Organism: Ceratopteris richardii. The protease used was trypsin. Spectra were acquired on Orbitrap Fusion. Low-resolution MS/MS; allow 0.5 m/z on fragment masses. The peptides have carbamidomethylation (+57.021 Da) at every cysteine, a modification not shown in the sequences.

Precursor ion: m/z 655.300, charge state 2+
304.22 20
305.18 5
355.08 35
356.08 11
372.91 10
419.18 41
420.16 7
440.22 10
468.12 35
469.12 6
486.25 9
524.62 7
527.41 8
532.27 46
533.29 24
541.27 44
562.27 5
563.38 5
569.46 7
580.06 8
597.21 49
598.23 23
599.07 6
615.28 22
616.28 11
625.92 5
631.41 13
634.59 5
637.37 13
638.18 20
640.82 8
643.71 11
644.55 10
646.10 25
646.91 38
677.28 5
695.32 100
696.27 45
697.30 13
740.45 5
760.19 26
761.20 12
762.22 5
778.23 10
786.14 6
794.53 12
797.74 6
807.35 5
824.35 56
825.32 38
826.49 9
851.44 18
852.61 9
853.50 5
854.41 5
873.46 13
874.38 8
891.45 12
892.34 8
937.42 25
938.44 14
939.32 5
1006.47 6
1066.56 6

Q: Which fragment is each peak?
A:
304.22  y2
355.08  b3-H2O
419.18  y3
420.16  y3 iso1
468.12  b4-H2O
486.25  b4
532.27  y4
597.21  b5-H2O
615.28  b5
616.28  b5 iso1
646.10  precursor-H2O 2+
677.28  y5-H2O
695.32  y5
696.27  y5 iso1
778.23  b6
807.35  y6-NH3
824.35  y6
825.32  y6 iso1
873.46  b7-H2O
891.45  b7
892.34  b7 iso1
937.42  y7
938.44  y7 iso1
1006.47  b8

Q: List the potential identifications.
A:
1. EDQLEYLDER (99%)

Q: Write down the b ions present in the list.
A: b4, b5, b6, b7 and b8.

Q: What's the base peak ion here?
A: The ion y5 accounts for m/z 695.32: the last 5 residues (YLDER), charge 1+.

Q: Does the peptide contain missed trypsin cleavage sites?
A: Zero missed sites.